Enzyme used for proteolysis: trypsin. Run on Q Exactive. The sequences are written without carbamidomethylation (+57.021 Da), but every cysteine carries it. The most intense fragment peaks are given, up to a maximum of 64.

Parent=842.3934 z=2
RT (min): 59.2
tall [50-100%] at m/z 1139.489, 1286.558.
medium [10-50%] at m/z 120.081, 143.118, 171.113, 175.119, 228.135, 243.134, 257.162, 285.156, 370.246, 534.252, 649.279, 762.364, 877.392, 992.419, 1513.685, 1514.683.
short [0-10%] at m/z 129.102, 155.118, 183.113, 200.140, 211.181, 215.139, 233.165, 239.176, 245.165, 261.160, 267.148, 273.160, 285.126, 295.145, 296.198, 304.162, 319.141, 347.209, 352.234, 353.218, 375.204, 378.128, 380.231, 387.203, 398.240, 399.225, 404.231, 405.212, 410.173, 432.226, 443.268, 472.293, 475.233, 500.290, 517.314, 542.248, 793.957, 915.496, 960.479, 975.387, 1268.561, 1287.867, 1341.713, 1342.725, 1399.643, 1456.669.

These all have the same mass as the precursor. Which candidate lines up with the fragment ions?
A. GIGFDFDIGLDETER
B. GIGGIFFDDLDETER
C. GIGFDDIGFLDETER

Option B: GIGGIFFDDLDETER. b and y ions matched in the spectrum: 11 for A, 17 for B and 11 for C.

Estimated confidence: firm, 99%
Ion assignments: imm F (120.081), a2 (143.118), b2 (171.113), y1 (175.119), a3 (200.140), b3 (228.135), int. IF-CO (233.165), a4 (257.162), int. IF (261.160), b4-H2O (267.148), b4 (285.156), int. FF (295.145), y2 (304.162), a5 (370.246), int. GGIF (375.204), int. FDD (378.128), b5-H2O (380.231), y3-H2O (387.203), b5 (398.240), y3 (405.212), int. FFD (410.173), y4 (534.252), y5 (649.279), y6 (762.364), y7 (877.392), y8-NH3 (975.387), y8 (992.419), y9 (1139.489), y10 (1286.558), y11 (1399.643), y12 (1456.669), y13 (1513.685), y13 isotope (1514.683)